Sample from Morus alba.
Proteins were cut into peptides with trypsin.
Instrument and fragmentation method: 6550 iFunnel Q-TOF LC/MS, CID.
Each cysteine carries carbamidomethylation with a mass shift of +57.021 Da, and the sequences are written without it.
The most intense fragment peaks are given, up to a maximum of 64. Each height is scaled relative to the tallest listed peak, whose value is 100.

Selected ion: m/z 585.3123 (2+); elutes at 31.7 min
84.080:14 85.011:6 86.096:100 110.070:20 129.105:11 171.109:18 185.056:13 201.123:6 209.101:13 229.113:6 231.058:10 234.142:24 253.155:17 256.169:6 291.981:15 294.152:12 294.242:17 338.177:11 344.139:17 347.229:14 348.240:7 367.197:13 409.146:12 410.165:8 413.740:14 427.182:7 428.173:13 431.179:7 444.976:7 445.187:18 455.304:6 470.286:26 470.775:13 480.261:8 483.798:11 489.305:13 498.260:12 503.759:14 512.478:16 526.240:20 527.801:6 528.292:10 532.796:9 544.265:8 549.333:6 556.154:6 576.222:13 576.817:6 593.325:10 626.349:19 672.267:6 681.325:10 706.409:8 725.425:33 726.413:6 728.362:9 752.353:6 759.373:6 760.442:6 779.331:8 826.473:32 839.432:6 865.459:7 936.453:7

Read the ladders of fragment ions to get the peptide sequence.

For precursor m/z 585.3123 and charge 2+: neutral mass 1168.610 Da.

y series, read from the C-terminus, starting from water plus a proton (19.018):
y2 234.142: +215.124 = tentatively K + S, order unknown
y3 347.229: +113.087 = L/I
y5 489.305: +142.076 = perhaps A + A
y6 626.349: +137.044 = H
y7 725.425: +99.076 = V
y8 826.473: +101.048 = T
Mass difference, last y ion to MH+: 343.14 = residues left unassigned

b series (read from the N-terminus; start 1.007, a proton):
b2 231.058: +230.051 = perhaps D + D
b3 344.139: +113.081 = L/I
b4 445.187: +101.048 = T
b5 544.265: +99.078 = V
b6 681.325: +137.060 = H
b7 752.353: +71.028 = A

Between the cleavages of b 752.353 and y 347.229, by the precursor mass: 71.04 = A

These singly charged ions give only part of the sequence: [gap 230.051]LTVHAAL[gap 215.124]. L is written for L/I.

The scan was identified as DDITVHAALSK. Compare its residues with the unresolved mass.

DD weighs 230.054, for the gap of 230.051.
SK weighs 215.127, for the gap of 215.124.
Peptide mass: 1168.609 Da (calculated).

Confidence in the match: 99%
Fragment annotation: imm(L/I) at 86.096, y7 at 725.425, y8 at 826.473, y9++ at 470.286, y2 at 234.142, b5-H2O at 526.240, imm(H) at 110.070, y6 at 626.349, b4 at 445.187, b3 at 344.139, imm(K-NH3) at 84.080, y8++ at 413.740, y3 at 347.229, internal HA at 209.101, y5 at 489.305, b2 at 231.058, b6 at 681.325, b5 at 544.265, b4-H2O at 427.182, y10++ at 527.801, b7 at 752.353, internal TV at 201.123